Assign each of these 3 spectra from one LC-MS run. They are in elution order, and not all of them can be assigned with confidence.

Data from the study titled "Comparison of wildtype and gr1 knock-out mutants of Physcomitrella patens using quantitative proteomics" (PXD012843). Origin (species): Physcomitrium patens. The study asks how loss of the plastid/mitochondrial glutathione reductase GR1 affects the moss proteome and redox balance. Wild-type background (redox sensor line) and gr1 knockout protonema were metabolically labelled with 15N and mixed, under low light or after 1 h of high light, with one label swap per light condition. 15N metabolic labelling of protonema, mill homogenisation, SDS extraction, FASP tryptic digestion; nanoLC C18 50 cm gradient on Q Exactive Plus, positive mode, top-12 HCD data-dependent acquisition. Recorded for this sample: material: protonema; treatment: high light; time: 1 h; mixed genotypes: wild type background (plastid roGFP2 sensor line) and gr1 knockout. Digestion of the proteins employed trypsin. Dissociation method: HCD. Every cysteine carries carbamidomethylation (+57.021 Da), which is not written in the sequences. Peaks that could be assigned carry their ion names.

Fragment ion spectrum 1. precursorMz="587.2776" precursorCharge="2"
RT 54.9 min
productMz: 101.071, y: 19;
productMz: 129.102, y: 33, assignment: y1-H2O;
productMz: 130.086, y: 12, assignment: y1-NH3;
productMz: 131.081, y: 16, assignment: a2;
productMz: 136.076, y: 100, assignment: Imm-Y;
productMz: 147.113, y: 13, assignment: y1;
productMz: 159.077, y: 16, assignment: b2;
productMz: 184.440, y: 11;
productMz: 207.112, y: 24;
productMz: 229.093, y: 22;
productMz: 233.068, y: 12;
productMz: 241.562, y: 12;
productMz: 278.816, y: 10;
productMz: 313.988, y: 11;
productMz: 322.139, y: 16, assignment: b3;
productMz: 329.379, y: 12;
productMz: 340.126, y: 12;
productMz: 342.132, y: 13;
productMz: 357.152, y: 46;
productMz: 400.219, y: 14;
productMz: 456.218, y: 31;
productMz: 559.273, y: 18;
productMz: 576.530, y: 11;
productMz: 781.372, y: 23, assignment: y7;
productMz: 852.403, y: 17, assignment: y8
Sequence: SAYASSM[+15.9949]EALK (probable, 85%); anything else (outside chance, 15%)
Bonds covered: 4 of 10
Observed mass: 1172.541 Da

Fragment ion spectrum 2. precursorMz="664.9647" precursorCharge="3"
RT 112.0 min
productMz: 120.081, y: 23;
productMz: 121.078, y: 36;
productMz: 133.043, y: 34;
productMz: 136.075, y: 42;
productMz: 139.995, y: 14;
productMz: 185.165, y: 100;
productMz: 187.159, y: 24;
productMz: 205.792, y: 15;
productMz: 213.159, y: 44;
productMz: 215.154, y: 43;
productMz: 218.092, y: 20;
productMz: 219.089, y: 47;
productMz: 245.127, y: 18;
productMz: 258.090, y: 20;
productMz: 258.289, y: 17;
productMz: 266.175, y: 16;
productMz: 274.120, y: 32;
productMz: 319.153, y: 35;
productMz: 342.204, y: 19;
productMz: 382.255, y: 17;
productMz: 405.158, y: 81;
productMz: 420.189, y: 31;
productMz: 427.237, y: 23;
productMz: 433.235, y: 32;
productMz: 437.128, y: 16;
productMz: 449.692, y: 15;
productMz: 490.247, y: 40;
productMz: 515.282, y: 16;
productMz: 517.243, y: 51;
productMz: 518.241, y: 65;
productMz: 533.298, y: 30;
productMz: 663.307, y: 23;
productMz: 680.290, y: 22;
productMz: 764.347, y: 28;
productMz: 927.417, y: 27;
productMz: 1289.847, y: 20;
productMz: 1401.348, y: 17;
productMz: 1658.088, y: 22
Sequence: not identified
Observed mass: 1991.872 Da

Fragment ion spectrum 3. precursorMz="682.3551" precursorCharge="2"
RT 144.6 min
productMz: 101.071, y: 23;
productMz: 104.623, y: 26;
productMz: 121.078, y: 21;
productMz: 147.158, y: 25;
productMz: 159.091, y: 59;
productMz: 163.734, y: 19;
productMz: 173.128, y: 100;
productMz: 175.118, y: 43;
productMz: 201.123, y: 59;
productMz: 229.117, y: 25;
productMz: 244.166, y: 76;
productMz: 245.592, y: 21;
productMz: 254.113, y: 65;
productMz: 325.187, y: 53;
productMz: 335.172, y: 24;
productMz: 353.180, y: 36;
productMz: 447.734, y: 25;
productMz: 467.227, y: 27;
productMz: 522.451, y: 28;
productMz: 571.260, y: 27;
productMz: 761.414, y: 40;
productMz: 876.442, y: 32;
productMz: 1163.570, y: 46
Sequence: no peptide assigned
Observed mass: 1362.696 Da